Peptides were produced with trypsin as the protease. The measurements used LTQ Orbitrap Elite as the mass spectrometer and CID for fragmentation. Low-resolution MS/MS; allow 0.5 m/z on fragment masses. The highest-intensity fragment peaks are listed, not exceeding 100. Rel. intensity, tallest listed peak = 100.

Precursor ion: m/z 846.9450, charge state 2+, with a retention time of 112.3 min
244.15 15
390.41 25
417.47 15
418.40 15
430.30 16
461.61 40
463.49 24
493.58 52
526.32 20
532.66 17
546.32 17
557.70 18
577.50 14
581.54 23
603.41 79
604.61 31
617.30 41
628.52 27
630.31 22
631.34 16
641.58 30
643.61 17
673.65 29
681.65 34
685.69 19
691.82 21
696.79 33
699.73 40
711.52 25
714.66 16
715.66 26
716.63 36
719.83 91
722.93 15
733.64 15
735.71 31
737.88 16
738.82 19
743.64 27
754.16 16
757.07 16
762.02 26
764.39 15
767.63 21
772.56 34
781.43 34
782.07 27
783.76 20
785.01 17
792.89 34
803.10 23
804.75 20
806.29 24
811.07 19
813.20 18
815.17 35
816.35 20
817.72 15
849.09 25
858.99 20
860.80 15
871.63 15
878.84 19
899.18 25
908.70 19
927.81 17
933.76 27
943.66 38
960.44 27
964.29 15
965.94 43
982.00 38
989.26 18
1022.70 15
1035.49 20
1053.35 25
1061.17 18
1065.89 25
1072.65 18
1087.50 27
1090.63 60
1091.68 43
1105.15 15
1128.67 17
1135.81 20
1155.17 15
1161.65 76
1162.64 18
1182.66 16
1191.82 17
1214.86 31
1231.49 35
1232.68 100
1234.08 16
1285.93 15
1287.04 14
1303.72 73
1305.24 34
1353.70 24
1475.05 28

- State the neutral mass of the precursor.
  1691.875 Da. Working: subtract the proton mass 1.00728 from the m/z, then multiply by 2.

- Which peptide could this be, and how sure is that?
    EYGITAENVIAAAK[+43.0058]SL | fairly confident

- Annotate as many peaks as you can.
  m/z 390.41: y3
m/z 603.41: y6
m/z 716.63: y7
m/z 764.39: b7
m/z 1090.63: b10
m/z 1161.65: b11
m/z 1232.68: b12
m/z 1303.72: b13
m/z 781.43: b15²⁺
m/z 546.32: b5-H2O
m/z 617.30: b6-H2O
m/z 1072.65: b10-H2O
m/z 604.61: y6 13C
m/z 1091.68: b10 13C
m/z 1162.64: b11 13C